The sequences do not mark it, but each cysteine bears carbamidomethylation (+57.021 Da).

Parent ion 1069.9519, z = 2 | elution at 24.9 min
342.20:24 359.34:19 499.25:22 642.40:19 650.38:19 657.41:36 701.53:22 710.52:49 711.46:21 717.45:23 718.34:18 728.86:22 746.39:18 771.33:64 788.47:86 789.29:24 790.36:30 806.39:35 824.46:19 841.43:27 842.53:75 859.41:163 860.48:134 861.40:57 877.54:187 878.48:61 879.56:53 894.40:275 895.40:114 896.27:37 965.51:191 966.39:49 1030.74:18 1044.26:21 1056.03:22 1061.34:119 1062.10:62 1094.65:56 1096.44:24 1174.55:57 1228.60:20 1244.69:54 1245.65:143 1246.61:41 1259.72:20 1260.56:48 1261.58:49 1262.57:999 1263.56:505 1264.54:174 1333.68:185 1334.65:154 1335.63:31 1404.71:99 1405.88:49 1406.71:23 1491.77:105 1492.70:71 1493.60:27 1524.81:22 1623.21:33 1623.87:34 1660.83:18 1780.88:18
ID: QVMASMSAAPAEAPSCACGDK
Confidence: high
Molecular formula: C84H139N25O32S4
Theoretical neutral mass: 2137.8901 Da
Precursor mass error: -0.4 ppm
Explained intensity: 76%
Bonds covered: 10 of 20
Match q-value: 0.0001
Protein: Diol dehydratase small subunit (pduE, A0AAC9QT38)
Residues: 13-33
Species: Eubacterium limosum
Observed mass: 2137.889 Da
Peak labels: b3-NH3 (342.20); b3 (359.34); b5-H2O (499.25); y6 (710.52); y6 isotope (711.46); b7-H2O (717.45); b8-H2O (788.47); b8-H2O isotope (789.29); b8 (806.39); b9-H2O (859.41); b9 (877.54); b9 isotope (878.48); y8 (894.40); y8 isotope (895.40); y9 (965.51); y9 isotope (966.39); prec-H2O++ (1061.34); y10 (1094.65); b12 (1174.55); b13-NH3 (1228.60); y12-H2O (1244.69); b13 (1245.65); b13 isotope (1246.61); y12 (1262.57); y12 isotope (1263.56); y13 (1333.68); y13 isotope (1334.65); y14 (1404.71); y14 isotope (1405.88); y15 (1491.77); y15 isotope (1492.70); b17 (1660.83); y18 (1780.88)

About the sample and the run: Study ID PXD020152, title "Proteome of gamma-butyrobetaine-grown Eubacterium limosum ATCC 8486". organism=Eubacterium limosum. Experimental condition: strain: ATCC 8486; genome: CP019962.1; material: cells; treatment: gamma-butyrobetaine as growth substrate; dose: 50 mM; medium: defined anaerobic low salt medium. Protease for the digest: trypsin. The measurements were made on Orbitrap Fusion. Expect fragment mass errors of up to 0.5 m/z.